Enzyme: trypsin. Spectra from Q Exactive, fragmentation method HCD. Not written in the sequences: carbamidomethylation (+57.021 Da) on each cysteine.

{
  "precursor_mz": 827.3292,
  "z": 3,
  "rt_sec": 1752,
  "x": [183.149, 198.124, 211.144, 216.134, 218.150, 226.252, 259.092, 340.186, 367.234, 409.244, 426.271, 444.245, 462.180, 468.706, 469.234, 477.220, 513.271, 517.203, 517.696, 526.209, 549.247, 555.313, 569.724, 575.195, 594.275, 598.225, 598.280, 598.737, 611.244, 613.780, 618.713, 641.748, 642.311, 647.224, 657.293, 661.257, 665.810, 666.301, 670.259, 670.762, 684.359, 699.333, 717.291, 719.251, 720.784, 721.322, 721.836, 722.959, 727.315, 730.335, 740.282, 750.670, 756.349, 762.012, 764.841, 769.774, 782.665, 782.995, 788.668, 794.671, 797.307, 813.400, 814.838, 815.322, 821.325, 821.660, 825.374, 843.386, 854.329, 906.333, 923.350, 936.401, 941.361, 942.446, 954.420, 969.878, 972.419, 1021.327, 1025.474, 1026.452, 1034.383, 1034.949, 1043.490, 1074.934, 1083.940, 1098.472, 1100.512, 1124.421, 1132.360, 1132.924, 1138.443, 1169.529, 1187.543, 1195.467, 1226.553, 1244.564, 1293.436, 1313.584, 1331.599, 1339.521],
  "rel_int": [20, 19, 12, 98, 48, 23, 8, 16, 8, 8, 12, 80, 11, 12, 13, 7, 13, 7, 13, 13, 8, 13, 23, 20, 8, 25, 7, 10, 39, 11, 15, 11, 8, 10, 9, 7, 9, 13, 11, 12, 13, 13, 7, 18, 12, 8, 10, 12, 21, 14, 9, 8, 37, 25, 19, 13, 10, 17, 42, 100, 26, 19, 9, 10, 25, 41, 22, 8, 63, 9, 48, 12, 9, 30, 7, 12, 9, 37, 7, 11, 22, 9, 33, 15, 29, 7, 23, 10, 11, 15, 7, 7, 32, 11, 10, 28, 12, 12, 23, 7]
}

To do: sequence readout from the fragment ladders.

The precursor sits at m/z 827.3292 with charge 3+, so the neutral mass is 2478.966 Da.

y ladder from the C-terminus, baseline water + proton = 19.018:
y2 218.150: +199.132 = a gap that fits A + K (order open)
y4 444.245: +226.095 = a gap that fits E + P (order open)
y5 611.244: +166.999 = S(+79.97)
y6 740.282: +129.038 = E
y7 797.307: +57.025 = G
y8 854.329: +57.022 = G
y9 1021.327: +166.998 = S(+79.97)
y 1293.436: +272.109 = a gap (residues unknown)
Gap between the last y ion and the whole peptide (MH+): 1186.54 = a gap (residues unknown)

b series, N-terminal residue first, counted from a proton (1.007):
b2 216.134: +215.127 = a gap that fits K + S (order open)
b4 426.271: +210.137 = a gap that fits L/I + P (order open)
b5 555.313: +129.042 = E
b6 684.359: +129.046 = E
b7 813.400: +129.041 = E
b8 942.446: +129.046 = E
b9 1043.490: +101.044 = T
b10 1100.512: +57.022 = G
b11 1187.543: +87.031 = S
b12 1244.564: +57.021 = G
b13 1331.599: +87.035 = S

Given the precursor mass, the b ion at 1331.599 and the y ion at 1021.327 break bonds that are 128.05 apart: Q

Result: [215.127 Da][210.137 Da]EEEETGSGSQS(+79.97)GGES(+79.97)[226.095 Da][199.132 Da], incomplete where a mass is shown.

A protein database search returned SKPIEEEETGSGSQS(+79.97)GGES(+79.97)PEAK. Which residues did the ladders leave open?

SK weighs 215.127, for the gap of 215.127.
PI weighs 210.137, for the gap of 210.137.
PE weighs 226.095, for the gap of 226.095.
AK weighs 199.132, for the gap of 199.132.
Total: 2478.968 Da calculated, 2478.966 Da from the precursor.

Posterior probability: 98%
Interpreted peaks:
218.150	y2+
444.245	y4+
611.244	y5+
740.282	y6+
797.307	y7+
854.329	y8+
1021.327	y9+
575.195	y10++
618.713	y11++
1293.436	y12+
647.224	y12++
719.251	y14++
769.774	y15++
1132.924	y21++
216.134	b2+
426.271	b4+
555.313	b5+
684.359	b6+
813.400	b7+
942.446	b8+
1043.490	b9+
1100.512	b10+
1187.543	b11+
594.275	b11++
1244.564	b12+
1331.599	b13+
666.301	b13++
730.335	b14++
513.271	y5-H3PO4+
642.311	y6-H3PO4+
699.333	y7-H3PO4+
756.349	y8-H3PO4+
923.350	y9-H3PO4+
462.180	y9-H3PO4++
1132.360	y10-NH3+
526.209	y10-H3PO4++
1138.443	y11-H3PO4+
569.724	y11-H3PO4++
1195.467	y12-H3PO4+
641.748	y13-H3PO4++
1339.521	y14-H3PO4+
670.259	y14-H3PO4++
720.784	y15-H3PO4++
1083.940	y21-H3PO4++
1124.421	y21-NH3++
198.124	b2-H2O+
409.244	b4-NH3+
1025.474	b9-H2O+
1169.529	b11-H2O+
1226.553	b12-H2O+
613.780	b12-H2O++
1313.584	b13-H2O+
657.293	b13-H2O++
721.322	b14-H2O++
764.841	b15-H3PO4++
969.878	b19-H3PO4++
794.671	p-H3PO4+++
821.325	p-H2O+++
821.660	p-NH3+++
183.149	int. PI-CO
211.144	int. PI
259.092	int. EE
340.186	int. PIE
727.315	int. PIEEEE
670.762	y14-H3PO4++ 13C